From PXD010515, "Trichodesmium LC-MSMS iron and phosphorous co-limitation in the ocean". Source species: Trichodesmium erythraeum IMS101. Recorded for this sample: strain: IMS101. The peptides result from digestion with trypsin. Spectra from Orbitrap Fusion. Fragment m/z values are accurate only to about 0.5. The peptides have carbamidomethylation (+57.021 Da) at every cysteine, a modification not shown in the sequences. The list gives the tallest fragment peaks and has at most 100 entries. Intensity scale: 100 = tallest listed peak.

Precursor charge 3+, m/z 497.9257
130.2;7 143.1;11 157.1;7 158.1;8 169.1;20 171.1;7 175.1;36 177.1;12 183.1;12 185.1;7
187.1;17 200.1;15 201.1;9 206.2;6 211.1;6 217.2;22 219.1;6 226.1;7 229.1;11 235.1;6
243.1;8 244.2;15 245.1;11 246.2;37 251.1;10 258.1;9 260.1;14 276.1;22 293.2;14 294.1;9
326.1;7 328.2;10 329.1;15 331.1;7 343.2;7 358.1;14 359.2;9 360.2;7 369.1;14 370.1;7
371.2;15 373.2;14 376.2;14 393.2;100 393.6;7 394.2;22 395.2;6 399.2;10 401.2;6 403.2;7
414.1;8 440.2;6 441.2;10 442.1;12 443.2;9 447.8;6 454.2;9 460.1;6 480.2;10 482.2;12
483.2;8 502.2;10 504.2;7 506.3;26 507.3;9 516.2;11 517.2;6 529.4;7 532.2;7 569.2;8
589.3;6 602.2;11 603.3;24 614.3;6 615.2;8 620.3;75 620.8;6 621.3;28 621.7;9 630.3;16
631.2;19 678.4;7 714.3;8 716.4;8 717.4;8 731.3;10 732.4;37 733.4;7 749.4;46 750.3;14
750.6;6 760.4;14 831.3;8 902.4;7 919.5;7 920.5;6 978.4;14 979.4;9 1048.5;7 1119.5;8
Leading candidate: IMQAEGLENIFAR (very high, 99%)
Modifications: none
Formula: C65H106N18O20S
Theoretical neutral mass: 1490.7551 Da
Precursor mass error: +0.1 ppm
Cleavages seen: 10 of 12
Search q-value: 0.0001
Protein: Serine--glyoxylate transaminase (Tery_3167, Q10ZM9)
Order taken from the database: I1-Q3
Fragment matches: 175.1 is y1, 246.2 is y2, 393.2 is y3, 506.3 is y4, 620.3 is y5, 749.4 is y6, 919.5 is y8, 1048.5 is y9, 1119.5 is y10, 373.2 is b3, 630.3 is b6, 157.1 is y1-H2O, 158.1 is y1-NH3, 229.1 is y2-NH3, 376.2 is y3-NH3, 603.3 is y5-NH3, 732.4 is y6-NH3, 217.2 is a2, 507.3 is y4 M+1, 733.4 is y6-NH3 M+1, 750.3 is y6 M+1